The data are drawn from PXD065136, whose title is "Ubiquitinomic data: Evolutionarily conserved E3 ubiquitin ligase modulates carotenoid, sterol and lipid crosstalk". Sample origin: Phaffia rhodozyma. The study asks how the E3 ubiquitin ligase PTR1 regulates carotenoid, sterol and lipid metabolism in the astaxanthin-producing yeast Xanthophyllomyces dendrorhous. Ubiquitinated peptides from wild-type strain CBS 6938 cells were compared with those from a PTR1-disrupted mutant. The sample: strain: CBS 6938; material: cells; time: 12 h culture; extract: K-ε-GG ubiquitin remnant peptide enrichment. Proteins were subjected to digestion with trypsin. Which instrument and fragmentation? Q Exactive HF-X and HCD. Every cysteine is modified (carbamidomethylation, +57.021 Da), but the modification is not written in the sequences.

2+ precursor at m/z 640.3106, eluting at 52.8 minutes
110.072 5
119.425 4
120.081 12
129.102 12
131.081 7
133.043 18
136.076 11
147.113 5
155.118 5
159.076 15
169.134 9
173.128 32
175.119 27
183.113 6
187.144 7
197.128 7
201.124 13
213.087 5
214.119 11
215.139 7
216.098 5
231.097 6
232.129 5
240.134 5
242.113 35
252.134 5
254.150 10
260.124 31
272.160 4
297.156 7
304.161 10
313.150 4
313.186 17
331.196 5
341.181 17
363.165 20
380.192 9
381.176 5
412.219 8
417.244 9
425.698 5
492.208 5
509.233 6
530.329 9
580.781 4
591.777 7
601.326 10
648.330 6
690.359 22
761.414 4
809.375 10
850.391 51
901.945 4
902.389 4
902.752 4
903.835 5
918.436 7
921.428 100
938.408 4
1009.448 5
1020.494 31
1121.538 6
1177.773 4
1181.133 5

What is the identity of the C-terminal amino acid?
It is arginine (R).

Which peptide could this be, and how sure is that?
TGTVACCLIER - almost certain, 99%

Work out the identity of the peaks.
175.119 y1, 304.161 y2, 417.244 y3, 530.329 y4, 690.359 y5, 850.391 y6, 425.698 y6 2+, 921.428 y7, 1020.494 y8, 1121.538 y9, 159.076 b2, 260.124 b3, 580.781 y10-H2O 2+, 242.113 b3-H2O, 341.181 b4-H2O, 412.219 b5-H2O, 131.081 a2, 232.129 a3, 173.128 TV-CO internal, 183.113 TV-H2O internal, 201.124 TV internal, 254.150 TVA-H2O internal, 272.160 TVA internal, 133.043 immonium C(cam)